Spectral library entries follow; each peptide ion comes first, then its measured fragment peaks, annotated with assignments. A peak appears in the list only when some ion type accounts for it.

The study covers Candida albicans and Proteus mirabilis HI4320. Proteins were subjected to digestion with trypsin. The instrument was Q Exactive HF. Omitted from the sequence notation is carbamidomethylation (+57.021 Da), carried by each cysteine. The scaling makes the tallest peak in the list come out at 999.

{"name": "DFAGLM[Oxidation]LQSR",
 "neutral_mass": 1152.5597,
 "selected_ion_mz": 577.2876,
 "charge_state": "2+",
 "ms2": [
  {"mz": 120.081, "intensity": 679, "label": "immonium F"},
  {"mz": 143.118, "intensity": 74, "label": "GL-28 internal"},
  {"mz": 158.093, "intensity": 77, "label": "y1-17"},
  {"mz": 171.113, "intensity": 46, "label": "GL internal"},
  {"mz": 175.120, "intensity": 347, "label": "y1"},
  {"mz": 191.118, "intensity": 57, "label": "FA-28 internal"},
  {"mz": 219.115, "intensity": 63, "label": "FA internal"},
  {"mz": 235.108, "intensity": 999, "label": "a2"},
  {"mz": 242.149, "intensity": 59, "label": "LQ internal"},
  {"mz": 245.126, "intensity": 56, "label": "y2-17"},
  {"mz": 262.152, "intensity": 79, "label": "y2"},
  {"mz": 263.102, "intensity": 262, "label": "b2"},
  {"mz": 318.145, "intensity": 55, "label": "GLM[Oxidation] internal"},
  {"mz": 390.209, "intensity": 116, "label": "y3"},
  {"mz": 391.160, "intensity": 67, "label": "b4"},
  {"mz": 503.292, "intensity": 165, "label": "y4"},
  {"mz": 586.331, "intensity": 162, "label": "y5-64"},
  {"mz": 650.332, "intensity": 155, "label": "y5"},
  {"mz": 756.436, "intensity": 359, "label": "y7-64"},
  {"mz": 820.435, "intensity": 85, "label": "y7"},
  {"mz": 827.474, "intensity": 135, "label": "y8-64"},
  {"mz": 891.473, "intensity": 55, "label": "y8"}
]}
Match probability: 0.99

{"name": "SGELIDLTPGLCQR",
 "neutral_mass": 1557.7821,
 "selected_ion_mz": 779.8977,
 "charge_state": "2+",
 "ms2": [
  {"mz": 145.061, "intensity": 194, "label": "b2"},
  {"mz": 171.112, "intensity": 192, "label": "GL internal"},
  {"mz": 175.119, "intensity": 389, "label": "y1"},
  {"mz": 243.133, "intensity": 200, "label": "EL internal"},
  {"mz": 274.102, "intensity": 949, "label": "b3"},
  {"mz": 387.187, "intensity": 322, "label": "b4"},
  {"mz": 730.365, "intensity": 999, "label": "y6"},
  {"mz": 831.407, "intensity": 349, "label": "y7"},
  {"mz": 944.502, "intensity": 286, "label": "y8"},
  {"mz": 1059.514, "intensity": 545, "label": "y9"}
]}
Match probability: 0.99

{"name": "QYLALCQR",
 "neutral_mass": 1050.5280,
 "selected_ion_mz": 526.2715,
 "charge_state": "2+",
 "ms2": [
  {"mz": 133.043, "intensity": 106, "label": "immonium C(cam)"},
  {"mz": 136.075, "intensity": 613, "label": "immonium Y"},
  {"mz": 157.134, "intensity": 159, "label": "LA-28 internal"},
  {"mz": 158.092, "intensity": 83, "label": "y1-17"},
  {"mz": 175.119, "intensity": 438, "label": "y1"},
  {"mz": 185.128, "intensity": 165, "label": "LA internal"},
  {"mz": 249.160, "intensity": 38, "label": "YL-28 internal"},
  {"mz": 264.134, "intensity": 437, "label": "a2"},
  {"mz": 274.119, "intensity": 432, "label": "b2-18"},
  {"mz": 275.101, "intensity": 44, "label": "b2-17"},
  {"mz": 277.154, "intensity": 36, "label": "YL internal"},
  {"mz": 286.151, "intensity": 206, "label": "y2-17"},
  {"mz": 289.097, "intensity": 137, "label": "CQ internal"},
  {"mz": 292.129, "intensity": 68, "label": "b2"},
  {"mz": 298.214, "intensity": 44, "label": "LAL internal"},
  {"mz": 303.177, "intensity": 123, "label": "y2"},
  {"mz": 345.159, "intensity": 44, "label": "ALC internal"},
  {"mz": 387.203, "intensity": 124, "label": "b3-18"},
  {"mz": 388.187, "intensity": 192, "label": "b3-17"},
  {"mz": 405.214, "intensity": 72, "label": "b3"},
  {"mz": 446.180, "intensity": 236, "label": "y3-17"},
  {"mz": 458.238, "intensity": 96, "label": "b4-18"},
  {"mz": 462.236, "intensity": 39, "label": "y7^2+"},
  {"mz": 463.207, "intensity": 501, "label": "y3"},
  {"mz": 559.264, "intensity": 75, "label": "y4-17"},
  {"mz": 576.291, "intensity": 542, "label": "y4"},
  {"mz": 630.302, "intensity": 55, "label": "y5-17"},
  {"mz": 647.328, "intensity": 999, "label": "y5"},
  {"mz": 743.384, "intensity": 41, "label": "y6-17"},
  {"mz": 760.413, "intensity": 800, "label": "y6"},
  {"mz": 923.472, "intensity": 129, "label": "y7"}
]}
Match probability: 0.99

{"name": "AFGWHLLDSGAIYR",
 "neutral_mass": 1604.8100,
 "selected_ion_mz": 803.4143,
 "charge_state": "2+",
 "ms2": [
  {"mz": 120.081, "intensity": 627, "label": "immonium F"},
  {"mz": 136.076, "intensity": 799, "label": "immonium Y"},
  {"mz": 159.092, "intensity": 999, "label": "immonium W"},
  {"mz": 175.120, "intensity": 542, "label": "y1"},
  {"mz": 191.118, "intensity": 354, "label": "a2"},
  {"mz": 219.113, "intensity": 283, "label": "b2"},
  {"mz": 242.150, "intensity": 212, "label": "GAI internal"},
  {"mz": 276.136, "intensity": 225, "label": "b3"},
  {"mz": 381.167, "intensity": 277, "label": "GWH internal"},
  {"mz": 571.276, "intensity": 198, "label": "a5"},
  {"mz": 599.269, "intensity": 243, "label": "b5"},
  {"mz": 666.354, "intensity": 893, "label": "y6"},
  {"mz": 781.381, "intensity": 385, "label": "y7"},
  {"mz": 894.464, "intensity": 751, "label": "y8"},
  {"mz": 1007.539, "intensity": 737, "label": "y9"},
  {"mz": 1144.609, "intensity": 278, "label": "y10"}
]}
Match probability: 0.99

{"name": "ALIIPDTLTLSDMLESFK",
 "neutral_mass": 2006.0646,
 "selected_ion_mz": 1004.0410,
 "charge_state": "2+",
 "ms2": [
  {"mz": 120.081, "intensity": 536, "label": "immonium F"},
  {"mz": 129.103, "intensity": 156, "label": "y1-18"},
  {"mz": 147.113, "intensity": 166, "label": "y1"},
  {"mz": 157.133, "intensity": 485, "label": "a2"},
  {"mz": 185.128, "intensity": 999, "label": "b2"},
  {"mz": 213.088, "intensity": 143, "label": "PD internal"},
  {"mz": 235.105, "intensity": 126, "label": "SF internal"},
  {"mz": 294.183, "intensity": 120, "label": "y2"},
  {"mz": 298.212, "intensity": 761, "label": "b3"},
  {"mz": 314.135, "intensity": 404, "label": "PDT internal"},
  {"mz": 381.212, "intensity": 172, "label": "y3"},
  {"mz": 510.258, "intensity": 96, "label": "y4"},
  {"mz": 623.337, "intensity": 176, "label": "y5"},
  {"mz": 754.384, "intensity": 162, "label": "y6"},
  {"mz": 956.423, "intensity": 160, "label": "y8"},
  {"mz": 1069.517, "intensity": 124, "label": "y9"},
  {"mz": 1170.563, "intensity": 156, "label": "y10"},
  {"mz": 1596.777, "intensity": 168, "label": "y14"}
]}
Match probability: 0.99